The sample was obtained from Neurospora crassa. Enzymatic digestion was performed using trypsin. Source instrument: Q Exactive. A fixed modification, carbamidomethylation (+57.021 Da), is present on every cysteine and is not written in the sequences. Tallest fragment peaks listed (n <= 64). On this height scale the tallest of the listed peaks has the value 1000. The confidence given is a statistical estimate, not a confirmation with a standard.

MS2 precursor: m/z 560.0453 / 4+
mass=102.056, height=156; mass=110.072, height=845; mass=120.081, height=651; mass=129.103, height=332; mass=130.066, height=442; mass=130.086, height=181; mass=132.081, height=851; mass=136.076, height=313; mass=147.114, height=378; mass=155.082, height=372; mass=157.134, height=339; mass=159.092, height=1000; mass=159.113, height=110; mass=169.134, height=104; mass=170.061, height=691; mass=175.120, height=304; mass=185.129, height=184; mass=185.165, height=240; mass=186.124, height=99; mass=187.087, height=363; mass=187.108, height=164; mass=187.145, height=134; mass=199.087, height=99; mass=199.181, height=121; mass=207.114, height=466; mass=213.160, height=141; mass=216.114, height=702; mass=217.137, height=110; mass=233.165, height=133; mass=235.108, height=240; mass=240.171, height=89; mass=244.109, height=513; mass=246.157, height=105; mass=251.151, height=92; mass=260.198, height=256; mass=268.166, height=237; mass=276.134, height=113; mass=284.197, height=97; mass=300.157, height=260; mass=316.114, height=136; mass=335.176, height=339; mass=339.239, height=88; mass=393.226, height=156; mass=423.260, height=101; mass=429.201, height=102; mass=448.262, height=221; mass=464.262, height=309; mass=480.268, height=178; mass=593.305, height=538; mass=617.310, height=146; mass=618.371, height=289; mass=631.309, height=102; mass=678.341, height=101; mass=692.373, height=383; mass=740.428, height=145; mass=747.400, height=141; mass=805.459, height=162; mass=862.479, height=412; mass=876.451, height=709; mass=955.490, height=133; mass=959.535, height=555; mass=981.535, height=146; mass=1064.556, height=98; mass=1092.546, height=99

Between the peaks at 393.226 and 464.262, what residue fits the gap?
The spacing comes out at 71.036. That corresponds to alanine (A), residue mass 71.037.

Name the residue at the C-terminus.
R (arginine).

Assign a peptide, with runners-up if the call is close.
WSVIDRWPTHPGLVEAFAR (near certain, 99%)

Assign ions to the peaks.
  102.06 immonium E
  110.07 immonium H
  120.08 immonium F
  159.09 immonium W
  175.12 y1
  246.16 y2
  268.17 int. PGL
  300.16 int. VEA
  393.23 y3
  464.26 y4
  480.27 y9^2
  593.31 y5
  631.31 b10-NH3^2
  692.37 y6
  805.46 y7
  862.48 y8
  876.45 y15^2
  959.54 y9

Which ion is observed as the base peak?
The peak at m/z 159.092 is immonium W: the immonium ion of tryptophan.